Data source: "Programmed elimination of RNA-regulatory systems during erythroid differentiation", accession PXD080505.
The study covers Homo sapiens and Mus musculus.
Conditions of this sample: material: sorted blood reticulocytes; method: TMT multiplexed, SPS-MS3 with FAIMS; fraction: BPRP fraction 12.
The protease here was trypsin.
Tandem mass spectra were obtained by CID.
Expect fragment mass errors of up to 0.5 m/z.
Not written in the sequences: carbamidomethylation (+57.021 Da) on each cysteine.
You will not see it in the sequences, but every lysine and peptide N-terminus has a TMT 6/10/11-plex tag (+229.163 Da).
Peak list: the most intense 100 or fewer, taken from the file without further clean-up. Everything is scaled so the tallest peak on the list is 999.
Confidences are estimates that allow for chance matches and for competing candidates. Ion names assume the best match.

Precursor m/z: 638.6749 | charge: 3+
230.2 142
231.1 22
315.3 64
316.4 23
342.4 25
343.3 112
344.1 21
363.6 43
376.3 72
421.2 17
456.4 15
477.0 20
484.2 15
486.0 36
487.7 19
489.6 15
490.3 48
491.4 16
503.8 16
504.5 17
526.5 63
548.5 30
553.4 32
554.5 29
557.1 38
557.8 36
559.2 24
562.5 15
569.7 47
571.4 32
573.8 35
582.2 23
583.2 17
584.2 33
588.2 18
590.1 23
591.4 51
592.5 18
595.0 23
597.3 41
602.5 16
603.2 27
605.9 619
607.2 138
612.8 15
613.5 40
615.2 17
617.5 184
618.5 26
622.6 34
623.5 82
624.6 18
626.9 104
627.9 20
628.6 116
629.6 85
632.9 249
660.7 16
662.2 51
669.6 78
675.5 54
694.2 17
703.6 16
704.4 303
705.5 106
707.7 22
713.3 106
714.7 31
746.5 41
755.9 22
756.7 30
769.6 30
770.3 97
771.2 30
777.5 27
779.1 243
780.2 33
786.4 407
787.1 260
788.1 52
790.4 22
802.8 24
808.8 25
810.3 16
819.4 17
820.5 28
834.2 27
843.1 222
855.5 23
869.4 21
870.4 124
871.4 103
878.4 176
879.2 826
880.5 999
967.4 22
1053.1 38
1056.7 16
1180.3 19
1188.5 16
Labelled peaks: no assignments
Suggested sequence: none found